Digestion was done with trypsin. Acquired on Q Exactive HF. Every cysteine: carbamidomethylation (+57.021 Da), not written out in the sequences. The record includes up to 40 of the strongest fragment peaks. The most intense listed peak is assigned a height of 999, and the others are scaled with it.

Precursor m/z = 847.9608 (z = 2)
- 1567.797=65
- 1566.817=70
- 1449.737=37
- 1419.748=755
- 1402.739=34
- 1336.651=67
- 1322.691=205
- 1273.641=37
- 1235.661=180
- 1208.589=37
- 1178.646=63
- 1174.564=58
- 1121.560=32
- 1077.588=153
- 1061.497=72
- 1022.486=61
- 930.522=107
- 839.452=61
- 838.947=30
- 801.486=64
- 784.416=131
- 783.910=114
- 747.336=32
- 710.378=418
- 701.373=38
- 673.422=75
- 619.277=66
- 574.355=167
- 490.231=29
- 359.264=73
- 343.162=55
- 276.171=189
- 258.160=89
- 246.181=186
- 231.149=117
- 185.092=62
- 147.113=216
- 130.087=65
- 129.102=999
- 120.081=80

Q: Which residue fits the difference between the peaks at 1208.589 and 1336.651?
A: With a residue mass of 128.059, glutamine (Q) matches the gap of 128.062.

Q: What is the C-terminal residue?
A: Lysine (K).

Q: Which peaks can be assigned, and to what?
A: 147.113 [y1 +K]; 246.181 [y2 +V]; 359.264 [y3 +L]; 574.355 [y5 +SQ]; 673.422 [y6 +V]; 801.486 [y7 +Q]; 930.522 [y8 +E]; 1077.588 [y9 +F]; 1178.646 [y10 +T]; 1235.661 [y11 +G]; 1322.691 [y12 +S]; 1419.748 [y13 +P]; 710.378 [y13 2+]; 1566.817 [y14 +F]; 783.910 [y14 2+]; 276.171 [b2 +KF]; 1022.486 [b9]; 1121.560 [b10 +V]; 1208.589 [b11 +S]; 1336.651 [b12 +Q]; 1449.737 [b13 +L]; 129.102 [y1-H2O]; 130.087 [y1-NH3]; 701.373 [y13-H2O 2+]; 258.160 [b2-H2O]; 838.947 [precursor-H2O 2+]; 839.452 [precursor-NH3 2+]; 185.092 [PS internal]; 343.162 [PSGT internal]; 490.231 [PSGTF internal]; 120.081 [immonium F]; 784.416 [y14 2+ M+1]

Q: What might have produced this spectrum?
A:
1. KFPSGTFEQVSQLVK, probability 99%